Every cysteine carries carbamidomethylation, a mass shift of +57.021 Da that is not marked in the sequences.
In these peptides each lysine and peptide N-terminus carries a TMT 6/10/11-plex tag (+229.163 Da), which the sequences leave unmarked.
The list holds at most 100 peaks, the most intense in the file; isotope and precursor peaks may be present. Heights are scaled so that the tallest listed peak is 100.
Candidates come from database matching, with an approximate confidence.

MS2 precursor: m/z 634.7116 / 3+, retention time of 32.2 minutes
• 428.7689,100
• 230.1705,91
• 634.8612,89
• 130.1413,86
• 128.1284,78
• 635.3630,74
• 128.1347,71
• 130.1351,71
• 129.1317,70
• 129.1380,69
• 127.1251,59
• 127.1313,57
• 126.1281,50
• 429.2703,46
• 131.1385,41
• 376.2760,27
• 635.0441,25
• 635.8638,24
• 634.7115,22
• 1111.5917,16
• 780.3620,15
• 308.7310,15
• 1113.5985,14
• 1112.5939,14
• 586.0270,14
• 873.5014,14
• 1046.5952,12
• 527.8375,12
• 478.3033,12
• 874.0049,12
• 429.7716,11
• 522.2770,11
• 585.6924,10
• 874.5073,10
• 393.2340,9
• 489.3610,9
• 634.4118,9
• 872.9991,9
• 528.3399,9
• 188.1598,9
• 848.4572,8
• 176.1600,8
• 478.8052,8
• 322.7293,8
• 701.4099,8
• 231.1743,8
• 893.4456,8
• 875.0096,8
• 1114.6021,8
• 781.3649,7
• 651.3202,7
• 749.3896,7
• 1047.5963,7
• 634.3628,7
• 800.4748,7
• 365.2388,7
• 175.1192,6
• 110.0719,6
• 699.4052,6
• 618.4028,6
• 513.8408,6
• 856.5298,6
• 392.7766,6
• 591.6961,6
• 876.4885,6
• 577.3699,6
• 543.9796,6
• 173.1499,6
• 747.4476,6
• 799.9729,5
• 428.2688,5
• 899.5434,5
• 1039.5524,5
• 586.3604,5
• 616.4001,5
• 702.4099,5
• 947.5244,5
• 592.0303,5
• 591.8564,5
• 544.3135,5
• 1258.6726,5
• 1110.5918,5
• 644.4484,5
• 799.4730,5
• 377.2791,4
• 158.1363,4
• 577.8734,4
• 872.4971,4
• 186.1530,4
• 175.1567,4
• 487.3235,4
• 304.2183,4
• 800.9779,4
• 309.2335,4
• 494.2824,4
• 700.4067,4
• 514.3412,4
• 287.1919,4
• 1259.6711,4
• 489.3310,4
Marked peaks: 428.7689 b4 2+ | 230.1705 tag ion | 130.1413 tag reporter | 128.1284 tag reporter | 128.1347 tag reporter | 130.1351 tag reporter | 129.1317 tag reporter | 129.1380 tag reporter | 127.1251 tag reporter | 127.1313 tag reporter | 126.1281 tag reporter | 429.2703 b4 2+ isotope | 131.1385 tag reporter | 635.0441 precursor 3+ isotope | 634.7115 precursor 3+ | 1046.5952 y7 | 527.8375 b6 2+ | 478.3033 b5 2+ | 429.7716 b4 2+ 2nd isotope | 528.3399 b6 2+ isotope | 848.4572 y5 | 478.8052 b5 2+ isotope | 322.7293 b2 2+ | 231.1743 tag ion isotope | 749.3896 y4 | 1047.5963 y7 isotope | 856.5298 b4 | 577.3699 b7 2+ | 947.5244 y6 | 1258.6726 y9 | 644.4484 b2 | 577.8734 b7 2+ isotope | 287.1919 b1 | 1259.6711 y9 isotope
Candidate sequences:
* GKPDVVVKEDE (near certain)
Modified residues: only the fixed ones | Calculated mass: 1901.1078 Da | Precursor error: +2.7 ppm | Explained intensity: 62% | Cleavages seen: 6 of 10 | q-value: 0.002 | Protein match: Acetyl-CoA acetyltransferase, mitochondrial (Acat1, Q8QZT1) | Protein positions: 241-251 | Taxon: Mus musculus | Observed mass: 1901.113 Da | Cleavage: one end was not made by the enzyme | Order taken from the database: P3-D4, K8-E11

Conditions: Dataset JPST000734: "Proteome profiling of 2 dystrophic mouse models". Sample from Mus musculus. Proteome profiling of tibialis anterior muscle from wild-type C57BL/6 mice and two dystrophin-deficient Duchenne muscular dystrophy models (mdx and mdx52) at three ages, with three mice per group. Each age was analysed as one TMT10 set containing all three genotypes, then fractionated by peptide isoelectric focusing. Experimental condition: strain: C57BL/6 background; material: tibialis anterior muscle; health: mixed: healthy and Duchenne muscular dystrophy models; time: 16 weeks of age; multiplexed genotypes: wild type, mdx, mdx52 (3 mice each); fraction: IEF fraction 47. Proteolysis was carried out with trypsin. The peptide ions were fragmented by HCD; the mass spectrometer was Q Exactive.